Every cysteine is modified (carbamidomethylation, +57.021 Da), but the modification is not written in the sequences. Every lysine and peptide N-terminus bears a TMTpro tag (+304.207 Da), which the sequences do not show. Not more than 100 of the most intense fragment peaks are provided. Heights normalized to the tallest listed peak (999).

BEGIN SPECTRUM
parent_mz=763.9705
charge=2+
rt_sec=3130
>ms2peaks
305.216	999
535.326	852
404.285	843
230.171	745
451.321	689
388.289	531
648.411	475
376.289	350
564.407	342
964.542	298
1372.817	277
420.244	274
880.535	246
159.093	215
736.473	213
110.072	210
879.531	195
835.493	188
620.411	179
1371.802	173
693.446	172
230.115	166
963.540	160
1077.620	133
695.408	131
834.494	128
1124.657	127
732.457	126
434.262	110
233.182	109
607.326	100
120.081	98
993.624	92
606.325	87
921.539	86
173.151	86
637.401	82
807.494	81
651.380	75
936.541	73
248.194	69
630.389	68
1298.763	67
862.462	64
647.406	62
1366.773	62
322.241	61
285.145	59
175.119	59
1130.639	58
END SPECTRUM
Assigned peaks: y1 at 451.32 | y2 at 564.41 | y3 at 693.45 | y4 at 879.53 | b1 at 404.29 | b2 at 535.33 | b3 at 648.41 | b4 at 834.49 | b5 at 963.54 | a1 at 376.29 | a3 at 620.41 | imm W at 159.09 | cleaved tag at 305.22
Match: VMIWELK
Posterior probability: 99%
Molecular formula: C60[13C]14H121N11[15N]4O16S
Calculated mass: 1525.9188 Da
Error: +5.0 ppm
Matched intensity: 50%
Cleavages seen: 6 of 6
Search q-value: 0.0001
Species: Mus musculus
Neutral mass: 1525.926 Da

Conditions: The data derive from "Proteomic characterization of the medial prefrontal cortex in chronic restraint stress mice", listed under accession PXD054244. The material is from Mus musculus. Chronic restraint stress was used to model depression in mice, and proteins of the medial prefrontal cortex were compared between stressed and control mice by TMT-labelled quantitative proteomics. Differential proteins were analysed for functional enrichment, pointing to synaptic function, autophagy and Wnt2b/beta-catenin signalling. Proteolysis: trypsin. The data come from Orbitrap Fusion Lumos.